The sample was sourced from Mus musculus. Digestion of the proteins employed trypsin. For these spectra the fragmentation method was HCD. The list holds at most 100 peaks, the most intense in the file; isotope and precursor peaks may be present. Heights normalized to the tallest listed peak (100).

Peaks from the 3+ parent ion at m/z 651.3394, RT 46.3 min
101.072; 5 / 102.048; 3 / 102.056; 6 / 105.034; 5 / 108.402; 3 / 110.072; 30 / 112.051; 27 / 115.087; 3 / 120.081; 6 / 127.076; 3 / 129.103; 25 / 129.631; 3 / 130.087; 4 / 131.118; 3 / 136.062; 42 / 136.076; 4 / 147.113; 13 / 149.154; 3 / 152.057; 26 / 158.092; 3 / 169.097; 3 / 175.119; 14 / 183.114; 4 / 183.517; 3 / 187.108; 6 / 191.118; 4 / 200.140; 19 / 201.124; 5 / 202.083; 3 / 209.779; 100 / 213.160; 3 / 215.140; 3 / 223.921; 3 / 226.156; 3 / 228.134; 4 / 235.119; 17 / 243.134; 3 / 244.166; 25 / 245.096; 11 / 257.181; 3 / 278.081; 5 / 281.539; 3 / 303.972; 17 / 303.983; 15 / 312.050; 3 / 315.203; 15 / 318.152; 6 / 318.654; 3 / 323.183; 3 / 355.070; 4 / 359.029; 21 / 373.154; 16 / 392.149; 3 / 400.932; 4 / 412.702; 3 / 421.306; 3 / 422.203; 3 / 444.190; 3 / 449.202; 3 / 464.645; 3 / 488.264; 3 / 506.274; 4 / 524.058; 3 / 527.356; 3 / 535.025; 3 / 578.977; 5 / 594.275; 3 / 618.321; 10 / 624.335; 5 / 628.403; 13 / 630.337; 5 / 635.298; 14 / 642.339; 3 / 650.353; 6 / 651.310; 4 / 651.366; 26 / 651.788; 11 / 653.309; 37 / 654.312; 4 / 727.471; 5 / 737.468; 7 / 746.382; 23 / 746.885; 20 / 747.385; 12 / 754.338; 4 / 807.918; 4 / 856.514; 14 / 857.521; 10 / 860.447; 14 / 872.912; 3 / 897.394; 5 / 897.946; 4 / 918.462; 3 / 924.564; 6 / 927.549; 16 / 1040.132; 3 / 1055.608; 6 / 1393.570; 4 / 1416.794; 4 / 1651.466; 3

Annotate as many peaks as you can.
| m/z | ion |
|---|---|
| 147.113 | y1 +K |
| 244.166 | y2 +P |
| 315.203 | y3 +A |
| 527.356 | y5 +LV |
| 628.403 | y6 +T |
| 727.471 | y7 +V |
| 856.514 | y8 +E |
| 927.549 | y9 +A |
| 1055.608 | y10 +Q |
| 235.119 | b2 +HP |
| 506.274 | b5 +ALS |
| 653.309 | b6 +M[Oxidation] |
| 897.394 | b8 +PM[Oxidation] |
| 449.202 | b8^2 |
| 129.103 | y1-H2O |
| 130.087 | y1-NH3 |
| 226.156 | y2-H2O |
| 488.264 | b5-H2O |
| 635.298 | b6-H2O |
| 318.152 | b6-H2O^2 |
| 373.154 | int(PM[Oxidation]Q) |
| 444.190 | int(PM[Oxidation]QA) |
| 101.072 | immonium Q |
| 102.056 | immonium E |
| 110.072 | immonium H |
| 318.654 | b6-H2O^2 M+1 |
| 654.312 | b6 M+1 |
| 857.521 | y8 M+1 |

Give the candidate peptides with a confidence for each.
#1 HPALSM[Oxidation]PM[Oxidation]QAEVTLVAPK: 99%

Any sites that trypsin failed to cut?
None present.

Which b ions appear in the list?
b2, b5, b6 and b8.

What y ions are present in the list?
y1, y2, y3, y5, y6, y7, y8, y9 and y10.

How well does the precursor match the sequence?
With a calculated m/z of 651.3375, the error comes to +2.9 ppm.